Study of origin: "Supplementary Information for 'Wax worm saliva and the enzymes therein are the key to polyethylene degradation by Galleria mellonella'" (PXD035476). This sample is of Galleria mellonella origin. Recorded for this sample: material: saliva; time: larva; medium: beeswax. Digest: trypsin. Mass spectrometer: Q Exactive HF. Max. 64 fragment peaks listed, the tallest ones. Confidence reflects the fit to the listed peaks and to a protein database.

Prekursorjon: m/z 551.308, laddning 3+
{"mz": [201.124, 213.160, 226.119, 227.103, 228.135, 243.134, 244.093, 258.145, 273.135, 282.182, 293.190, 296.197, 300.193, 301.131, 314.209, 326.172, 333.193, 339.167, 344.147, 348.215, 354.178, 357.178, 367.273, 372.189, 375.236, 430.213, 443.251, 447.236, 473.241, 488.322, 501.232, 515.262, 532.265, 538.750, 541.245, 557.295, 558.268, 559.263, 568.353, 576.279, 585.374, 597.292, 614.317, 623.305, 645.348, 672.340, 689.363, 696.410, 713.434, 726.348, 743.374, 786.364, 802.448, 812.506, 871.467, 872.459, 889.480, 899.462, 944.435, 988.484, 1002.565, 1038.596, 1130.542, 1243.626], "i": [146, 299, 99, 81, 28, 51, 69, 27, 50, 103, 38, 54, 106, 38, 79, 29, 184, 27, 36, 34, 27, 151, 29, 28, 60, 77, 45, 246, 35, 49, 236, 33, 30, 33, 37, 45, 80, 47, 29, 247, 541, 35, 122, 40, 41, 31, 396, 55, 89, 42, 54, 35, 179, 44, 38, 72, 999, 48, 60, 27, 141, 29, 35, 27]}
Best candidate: (cam)-LSNELPEVQPLSLR
Confidence: fair, 70%
Neutral mass: 1650.902 Da
Explained peaks: 375.236 [y3]; 488.322 [y4]; 585.374 [y5]; 293.190 [y5 2+]; 713.434 [y6]; 812.506 [y7]; 1038.596 [y9]; 258.145 [b2]; 372.189 [b3]; 501.232 [b4]; 614.317 [b5]; 568.353 [y5-NH3]; 696.410 [y6-NH3]; 348.215 [y6-H2O 2+]; 354.178 [b3-H2O]; 597.292 [b5-NH3]; 473.241 [a4]; 296.197 [internal LSL-H2O]; 314.209 [internal LSL]; 326.172 [internal PEV]; 339.167 [internal NEL-H2O]; 357.178 [internal NEL]